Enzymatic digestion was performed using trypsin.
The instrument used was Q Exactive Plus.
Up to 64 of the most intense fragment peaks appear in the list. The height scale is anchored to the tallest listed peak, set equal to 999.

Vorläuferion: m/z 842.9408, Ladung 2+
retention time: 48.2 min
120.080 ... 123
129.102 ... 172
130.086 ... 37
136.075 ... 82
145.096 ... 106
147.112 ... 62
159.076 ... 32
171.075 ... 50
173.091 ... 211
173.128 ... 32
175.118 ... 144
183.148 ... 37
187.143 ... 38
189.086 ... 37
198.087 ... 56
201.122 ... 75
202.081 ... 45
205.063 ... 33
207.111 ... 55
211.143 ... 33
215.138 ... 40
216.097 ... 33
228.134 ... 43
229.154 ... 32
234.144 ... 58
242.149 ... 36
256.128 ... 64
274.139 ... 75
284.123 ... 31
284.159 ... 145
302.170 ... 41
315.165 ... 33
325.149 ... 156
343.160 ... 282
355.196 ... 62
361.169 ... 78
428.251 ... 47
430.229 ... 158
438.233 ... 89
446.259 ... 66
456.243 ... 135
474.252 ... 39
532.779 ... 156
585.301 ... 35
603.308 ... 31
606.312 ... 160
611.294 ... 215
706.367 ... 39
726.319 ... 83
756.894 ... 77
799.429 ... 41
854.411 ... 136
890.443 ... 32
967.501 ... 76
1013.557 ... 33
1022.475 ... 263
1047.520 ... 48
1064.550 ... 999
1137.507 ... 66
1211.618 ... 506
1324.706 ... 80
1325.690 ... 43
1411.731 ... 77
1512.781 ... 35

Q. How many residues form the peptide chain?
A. Residues: 14.

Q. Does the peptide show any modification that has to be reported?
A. Yes, as follows: carbamidomethylation on C11.

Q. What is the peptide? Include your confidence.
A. TATSIFPIKDC[Carbamidomethyl]YIR [0.99]

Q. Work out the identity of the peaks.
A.
y8: 1064.550
y9: 1211.618
b4-18: 343.160
y4: 611.294
b2: 173.091
y9^2: 606.312
y8^2: 532.779
int(TSI-18): 284.159
y1: 175.118
y6: 854.411
b5-18: 456.243
imm(F): 120.080
a2: 145.096
y5: 726.319
imm(Y): 136.075
y10: 1324.706
b4: 361.169
y11: 1411.731
y12^2: 756.894
y7: 967.501
int(SI): 201.122
b3: 274.139
a5: 446.259
b3-18: 256.128
int(TS-18): 171.075
y8-17: 1047.520
int(TSI): 302.170
y11^2: 706.367
b5: 474.252
int(TS): 189.086
int(PI-28): 183.148
y12: 1512.781
int(PI): 211.143
int(SI-28): 173.128
b6-18: 603.308